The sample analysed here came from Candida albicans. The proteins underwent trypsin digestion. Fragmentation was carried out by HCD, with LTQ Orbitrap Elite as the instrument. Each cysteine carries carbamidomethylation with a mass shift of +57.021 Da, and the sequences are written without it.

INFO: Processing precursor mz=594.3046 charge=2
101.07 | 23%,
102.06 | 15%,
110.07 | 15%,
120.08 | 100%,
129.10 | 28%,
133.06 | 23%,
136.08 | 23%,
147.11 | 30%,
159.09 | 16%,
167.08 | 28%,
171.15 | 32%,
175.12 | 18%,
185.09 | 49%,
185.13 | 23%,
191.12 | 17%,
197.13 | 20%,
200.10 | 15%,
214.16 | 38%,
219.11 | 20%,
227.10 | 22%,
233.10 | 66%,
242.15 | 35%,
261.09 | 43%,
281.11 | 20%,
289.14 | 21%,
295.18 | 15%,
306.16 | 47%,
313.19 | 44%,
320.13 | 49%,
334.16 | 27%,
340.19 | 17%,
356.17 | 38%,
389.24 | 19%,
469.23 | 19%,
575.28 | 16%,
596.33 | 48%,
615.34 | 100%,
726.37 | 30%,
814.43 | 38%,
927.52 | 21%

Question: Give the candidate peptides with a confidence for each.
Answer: EMLAQPELEK (confidence 0.99)

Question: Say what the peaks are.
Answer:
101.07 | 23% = imm Q,
102.06 | 15% = a1,
110.07 | 15% = unassigned,
120.08 | 100% = unassigned,
129.10 | 28% = y1-18,
133.06 | 23% = unassigned,
136.08 | 23% = unassigned,
147.11 | 30% = y1,
159.09 | 16% = unassigned,
167.08 | 28% = unassigned,
171.15 | 32% = unassigned,
175.12 | 18% = unassigned,
185.09 | 49% = unassigned,
185.13 | 23% = unassigned,
191.12 | 17% = unassigned,
197.13 | 20% = unassigned,
200.10 | 15% = unassigned,
214.16 | 38% = unassigned,
219.11 | 20% = unassigned,
227.10 | 22% = unassigned,
233.10 | 66% = a2,
242.15 | 35% = unassigned,
261.09 | 43% = b2,
281.11 | 20% = unassigned,
289.14 | 21% = unassigned,
295.18 | 15% = unassigned,
306.16 | 47% = unassigned,
313.19 | 44% = LAQ internal,
320.13 | 49% = unassigned,
334.16 | 27% = unassigned,
340.19 | 17% = PEL internal,
356.17 | 38% = b3-18,
389.24 | 19% = y3,
469.23 | 19% = PELE internal,
575.28 | 16% = unassigned,
596.33 | 48% = unassigned,
615.34 | 100% = y5,
726.37 | 30% = y6-17,
814.43 | 38% = y7,
927.52 | 21% = y8

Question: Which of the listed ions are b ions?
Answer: b2.